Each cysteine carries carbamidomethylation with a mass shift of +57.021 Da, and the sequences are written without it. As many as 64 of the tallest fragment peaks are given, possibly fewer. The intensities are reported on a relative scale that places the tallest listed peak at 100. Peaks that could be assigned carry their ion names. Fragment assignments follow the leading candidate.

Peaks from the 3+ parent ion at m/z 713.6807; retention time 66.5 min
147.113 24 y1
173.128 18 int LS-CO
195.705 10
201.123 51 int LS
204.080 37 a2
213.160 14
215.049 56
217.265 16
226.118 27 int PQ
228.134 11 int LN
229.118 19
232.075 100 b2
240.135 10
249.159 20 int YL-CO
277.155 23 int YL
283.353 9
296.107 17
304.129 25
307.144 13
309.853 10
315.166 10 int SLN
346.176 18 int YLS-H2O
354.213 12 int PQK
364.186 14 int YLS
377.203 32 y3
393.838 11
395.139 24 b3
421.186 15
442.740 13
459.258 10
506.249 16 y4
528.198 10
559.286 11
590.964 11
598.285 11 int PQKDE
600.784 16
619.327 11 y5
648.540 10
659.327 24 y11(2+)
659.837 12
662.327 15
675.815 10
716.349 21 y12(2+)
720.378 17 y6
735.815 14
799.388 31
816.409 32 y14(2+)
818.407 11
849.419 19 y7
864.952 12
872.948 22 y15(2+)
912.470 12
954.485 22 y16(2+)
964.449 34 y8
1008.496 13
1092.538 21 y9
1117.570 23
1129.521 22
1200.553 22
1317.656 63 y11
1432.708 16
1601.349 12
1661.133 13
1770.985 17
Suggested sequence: ACYLSLNPQKDETLETEK (confident, 99%)
Modifications: only the fixed ones
Chemical formula: C91H147N23O34S
Theoretical neutral mass: 2138.0202 Da
Intensity explained: 57%
Bonds covered: 13 of 17
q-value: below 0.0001
Protein: Beta-centractin (actr1b, A0A8P4K144)
Location: 221-238
Species: Dicentrarchus labrax
Residues the ladder does not order: A1-C2, S5-L6, P8-Q9, T16-E17

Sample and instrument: organism=Dicentrarchus labrax. Experimental condition: material: liver; time: 85 days of feeding. Proteolytic enzyme: trypsin. Measured on Q Exactive.